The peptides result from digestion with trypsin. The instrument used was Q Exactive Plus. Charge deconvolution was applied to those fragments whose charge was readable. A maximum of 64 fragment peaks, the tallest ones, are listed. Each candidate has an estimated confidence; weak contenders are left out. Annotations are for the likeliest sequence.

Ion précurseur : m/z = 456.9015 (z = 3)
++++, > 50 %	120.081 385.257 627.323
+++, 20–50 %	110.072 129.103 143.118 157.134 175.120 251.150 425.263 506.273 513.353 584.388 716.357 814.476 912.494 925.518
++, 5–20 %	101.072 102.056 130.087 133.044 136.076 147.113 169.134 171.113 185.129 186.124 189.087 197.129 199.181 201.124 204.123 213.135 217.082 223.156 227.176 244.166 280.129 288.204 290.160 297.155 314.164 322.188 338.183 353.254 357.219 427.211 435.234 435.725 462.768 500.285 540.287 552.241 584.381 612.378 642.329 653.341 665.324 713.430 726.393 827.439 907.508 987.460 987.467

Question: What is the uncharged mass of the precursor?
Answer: Multiplying (m/z − 1.00728) by 3 gives a neutral mass of 1367.683 Da.

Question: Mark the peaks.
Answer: 175.120 is y1+ | 288.204 is y2+ | 385.257 is y3+ | 500.285 is y4+ | 716.357 is y6+ | 251.150 is b2+ | 338.183 is b3+ | 435.234 is b4+ | 506.273 is b5+ | 653.341 is b6+ | 223.156 is a2+ | 102.056 is Imm-E | 110.072 is Imm-H | 120.081 is Imm-F

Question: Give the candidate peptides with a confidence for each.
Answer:
* HISPAFSEDPLR (confidence 99%)

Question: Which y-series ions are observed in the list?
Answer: y1, y2, y3, y4 and y6.

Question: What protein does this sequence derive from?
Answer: Multifunctional CCA addition/repair protein (P3S46_04580, A0AAW6NJJ8), residues 38 to 49 (other genes whose proteins hold it: 1).